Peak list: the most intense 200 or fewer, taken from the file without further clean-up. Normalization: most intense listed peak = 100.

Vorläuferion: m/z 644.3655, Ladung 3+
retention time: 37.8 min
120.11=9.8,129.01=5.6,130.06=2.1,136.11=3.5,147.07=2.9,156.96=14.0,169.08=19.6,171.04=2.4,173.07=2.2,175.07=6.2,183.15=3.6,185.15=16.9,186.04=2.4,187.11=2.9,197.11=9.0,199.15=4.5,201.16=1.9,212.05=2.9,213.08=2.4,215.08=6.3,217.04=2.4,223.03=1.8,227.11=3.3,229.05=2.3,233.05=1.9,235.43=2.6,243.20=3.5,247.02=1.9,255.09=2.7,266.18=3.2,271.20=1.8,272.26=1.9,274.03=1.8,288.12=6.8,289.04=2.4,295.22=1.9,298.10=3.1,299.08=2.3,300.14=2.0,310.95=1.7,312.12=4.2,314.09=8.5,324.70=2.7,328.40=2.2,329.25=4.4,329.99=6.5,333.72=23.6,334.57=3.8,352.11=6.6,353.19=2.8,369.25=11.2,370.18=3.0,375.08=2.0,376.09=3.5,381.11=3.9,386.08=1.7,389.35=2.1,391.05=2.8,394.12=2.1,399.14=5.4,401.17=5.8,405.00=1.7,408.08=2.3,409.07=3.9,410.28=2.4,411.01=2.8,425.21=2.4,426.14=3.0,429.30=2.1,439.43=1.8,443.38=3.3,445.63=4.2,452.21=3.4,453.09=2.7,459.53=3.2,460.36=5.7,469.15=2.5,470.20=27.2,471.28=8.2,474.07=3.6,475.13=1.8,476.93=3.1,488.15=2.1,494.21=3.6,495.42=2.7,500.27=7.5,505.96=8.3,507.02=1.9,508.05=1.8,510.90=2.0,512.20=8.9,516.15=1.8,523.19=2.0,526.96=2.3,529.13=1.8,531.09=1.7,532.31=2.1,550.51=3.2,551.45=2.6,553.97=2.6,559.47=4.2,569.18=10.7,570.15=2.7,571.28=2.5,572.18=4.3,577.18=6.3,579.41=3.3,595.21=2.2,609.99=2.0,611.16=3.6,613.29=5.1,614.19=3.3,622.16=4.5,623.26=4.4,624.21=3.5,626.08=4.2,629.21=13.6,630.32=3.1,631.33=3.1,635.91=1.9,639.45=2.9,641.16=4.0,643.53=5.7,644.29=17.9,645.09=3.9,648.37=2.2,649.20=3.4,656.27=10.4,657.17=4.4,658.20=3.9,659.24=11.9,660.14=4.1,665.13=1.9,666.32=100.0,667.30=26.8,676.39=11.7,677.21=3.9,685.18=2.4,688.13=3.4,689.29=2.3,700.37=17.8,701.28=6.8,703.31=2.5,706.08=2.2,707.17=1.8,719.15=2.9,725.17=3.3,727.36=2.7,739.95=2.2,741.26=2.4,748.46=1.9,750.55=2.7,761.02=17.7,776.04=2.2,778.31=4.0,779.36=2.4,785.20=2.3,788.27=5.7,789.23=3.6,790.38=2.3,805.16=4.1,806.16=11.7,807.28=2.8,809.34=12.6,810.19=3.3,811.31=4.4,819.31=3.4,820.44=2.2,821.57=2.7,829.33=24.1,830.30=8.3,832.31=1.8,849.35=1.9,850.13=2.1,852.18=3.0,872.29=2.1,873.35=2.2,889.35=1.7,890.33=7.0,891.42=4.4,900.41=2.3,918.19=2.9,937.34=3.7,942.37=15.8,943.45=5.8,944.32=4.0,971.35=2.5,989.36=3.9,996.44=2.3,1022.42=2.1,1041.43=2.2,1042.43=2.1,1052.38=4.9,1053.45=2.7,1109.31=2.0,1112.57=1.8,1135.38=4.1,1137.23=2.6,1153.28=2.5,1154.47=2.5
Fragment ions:
175.07  y1 +R
288.12  y2 +L
401.17  y3 +L
500.27  y4 +V
629.21  y5 +E
700.37  y6 +A
829.33  y7 +E
942.37  y8 +I
761.02  y14++
809.34  y15++ +P
185.15  b2 +AL
314.09  b3 +E
819.31  b8
890.33  b9 +A
989.36  b10 +V
512.20  y9-H2O++
676.39  a7
156.96  a2 or y1-H2O
630.32  y5 M+1
701.28  y6 M+1
820.44  b8 M+1
830.30  y7 M+1
891.42  b9 M+1
943.45  y8 M+1
Assignment: ALEPPPVDAVIEAEVLLR
How sure: 99%
Mods: none
Monoisotopic mass: 1930.0775 Da
Precursor mass error: -1.5 ppm
Share of listed intensity explained: 23%
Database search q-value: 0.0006
Taxon: Drosophila melanogaster
Measured neutral mass: 1930.075 Da
Order not shown by the fragments: A1-L2, P5-D8

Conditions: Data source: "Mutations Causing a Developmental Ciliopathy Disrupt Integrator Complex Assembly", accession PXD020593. The study's record names Drosophila melanogaster and Homo sapiens. Nuclear extracts, anti-FLAG agarose immunoprecipitation, S-Trap digestion with trypsin; nanoLC-MS/MS on C18 PepMap column, Orbitrap Fusion, positive mode top-speed DDA with ion-trap CID MS/MS, label free. The proteins underwent trypsin digestion. The experiment used Orbitrap Fusion as its mass spectrometer. Fragment m/z values are accurate only to about 0.5.